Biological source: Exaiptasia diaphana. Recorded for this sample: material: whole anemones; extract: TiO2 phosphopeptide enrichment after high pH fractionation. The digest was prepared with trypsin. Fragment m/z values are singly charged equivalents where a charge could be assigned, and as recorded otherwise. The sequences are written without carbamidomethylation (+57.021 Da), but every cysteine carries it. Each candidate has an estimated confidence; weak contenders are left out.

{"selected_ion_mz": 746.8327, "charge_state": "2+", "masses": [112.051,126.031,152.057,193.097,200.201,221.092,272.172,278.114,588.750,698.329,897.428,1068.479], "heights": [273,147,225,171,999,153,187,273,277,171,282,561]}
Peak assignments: {"y5": 698.329, "y8 +AGA": 897.428, "y11 +GGG": 1068.479, "b2 +GY": 221.092, "b3 +G": 278.114, "a2": 193.097}
Proposed sequence: GYGFGGGAGALTRT[Phospho]Q 0.55; else GYGFGGGAGALT[Phospho]RTQ 0.35
Localization is not certain.
Protein's organism: Exaiptasia diaphana; Precursor neutral mass: 1491.651 Da